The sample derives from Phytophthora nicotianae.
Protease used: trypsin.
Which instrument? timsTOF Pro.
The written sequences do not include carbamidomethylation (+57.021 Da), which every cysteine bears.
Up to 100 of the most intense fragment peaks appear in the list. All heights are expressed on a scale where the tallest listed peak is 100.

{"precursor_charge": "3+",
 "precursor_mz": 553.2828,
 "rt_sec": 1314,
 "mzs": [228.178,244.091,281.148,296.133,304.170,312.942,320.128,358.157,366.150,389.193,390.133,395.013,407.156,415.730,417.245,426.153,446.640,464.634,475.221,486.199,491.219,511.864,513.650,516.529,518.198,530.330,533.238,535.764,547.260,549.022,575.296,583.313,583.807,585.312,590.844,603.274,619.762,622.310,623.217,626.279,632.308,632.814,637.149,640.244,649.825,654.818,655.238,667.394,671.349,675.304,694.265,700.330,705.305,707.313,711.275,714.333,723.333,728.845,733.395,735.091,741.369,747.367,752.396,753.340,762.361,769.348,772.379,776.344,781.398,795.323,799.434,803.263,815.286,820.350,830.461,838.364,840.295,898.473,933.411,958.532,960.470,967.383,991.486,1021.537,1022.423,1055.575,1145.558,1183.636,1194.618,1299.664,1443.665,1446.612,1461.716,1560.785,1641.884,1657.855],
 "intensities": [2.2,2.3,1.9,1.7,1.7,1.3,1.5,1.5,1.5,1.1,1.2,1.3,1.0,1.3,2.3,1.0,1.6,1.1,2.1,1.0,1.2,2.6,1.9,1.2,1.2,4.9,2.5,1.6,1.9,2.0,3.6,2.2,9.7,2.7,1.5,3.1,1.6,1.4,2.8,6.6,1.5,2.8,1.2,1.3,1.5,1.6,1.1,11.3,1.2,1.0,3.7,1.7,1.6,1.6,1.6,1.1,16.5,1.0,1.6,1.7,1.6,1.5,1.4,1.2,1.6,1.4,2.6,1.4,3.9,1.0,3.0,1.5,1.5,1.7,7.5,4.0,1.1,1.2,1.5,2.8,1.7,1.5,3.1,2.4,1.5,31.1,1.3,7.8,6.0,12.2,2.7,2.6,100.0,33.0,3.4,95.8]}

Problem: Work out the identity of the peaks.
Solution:
  244.091 internal DQ
  407.156 internal YDQ
  415.730 y(6)++
  417.245 y(3)
  475.221 b(4)
  530.330 y(4)
  583.313 y(9)-H2O++
  583.807 y(9)-NH3++
  603.274 b(5)
  649.825 y(10)++
  667.394 y(5)
  700.330 b(6)
  772.379 y(12)-NH3++
  830.461 y(6)
  1055.575 y(8)
  1183.636 y(9)
  1461.716 y(11)
  1560.785 y(12)

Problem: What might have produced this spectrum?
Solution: PVYDQPQYHILER (confidence 99%)

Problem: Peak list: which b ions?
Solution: b4, b5 and b6.

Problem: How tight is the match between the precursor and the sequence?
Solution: Against the calculated m/z of 553.2826, the error is +0.3 ppm.

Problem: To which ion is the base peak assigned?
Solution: The signal at m/z 1461.716 corresponds to y(11), namely the last 11 residues (YDQPQYHILER), charge 1+.

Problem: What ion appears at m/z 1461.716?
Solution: m/z: 1461.716 | Ion: y(11) | Description: the last 11 residues (YDQPQYHILER), charge 1+